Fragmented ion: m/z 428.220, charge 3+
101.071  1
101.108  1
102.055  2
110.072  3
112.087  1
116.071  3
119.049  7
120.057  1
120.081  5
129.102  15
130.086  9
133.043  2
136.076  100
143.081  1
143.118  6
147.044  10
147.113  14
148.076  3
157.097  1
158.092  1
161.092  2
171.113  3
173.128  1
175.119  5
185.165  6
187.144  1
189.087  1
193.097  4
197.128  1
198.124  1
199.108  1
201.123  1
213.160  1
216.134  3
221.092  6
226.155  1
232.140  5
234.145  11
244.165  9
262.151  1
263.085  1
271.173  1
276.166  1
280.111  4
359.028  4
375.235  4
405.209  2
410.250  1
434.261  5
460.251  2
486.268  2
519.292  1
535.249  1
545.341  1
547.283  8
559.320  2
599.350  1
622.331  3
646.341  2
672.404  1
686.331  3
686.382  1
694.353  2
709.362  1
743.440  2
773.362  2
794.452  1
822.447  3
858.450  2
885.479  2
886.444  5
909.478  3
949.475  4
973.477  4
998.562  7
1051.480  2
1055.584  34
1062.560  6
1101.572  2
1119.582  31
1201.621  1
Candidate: YGLM(ox)RPDSLSK (secure, 99%)
Modified residues: oxidation on M4
Elemental formula: C55H91N15O18S
Theoretical neutral mass: 1281.6387 Da
Explained intensity: 64%
Cleavages seen: 7 of 10
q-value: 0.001
Residues the ladder does not order: M4-R5, P6-D7, S8-L9
Annotation: 101.108 K immonium; 112.087 R-NH3 immonium; 129.102 y1-H2O; 130.086 y1-NH3; 136.076 Y immonium; 143.118 internal-GL-CO; 147.113 y1; 171.113 internal-GL; 173.128 internal-SL-CO; 193.097 a2; 201.123 internal-SL; 216.134 y2-H2O; 221.092 b2; 234.145 y2; 434.261 y4; 646.341 y6; 885.479 y8-CH4SO; 949.475 y8; 998.562 y9-CH4SO; 1055.584 y10-CH4SO; 1062.560 y9; 1101.572 y10-H2O; 1119.582 y10

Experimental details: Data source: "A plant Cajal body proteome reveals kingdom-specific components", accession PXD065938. This one is from Nicotiana benthamiana. The digestion used trypsin. These are deconvoluted peaks, so an ion of higher charge, the precursor included, can appear at its 1+ m/z.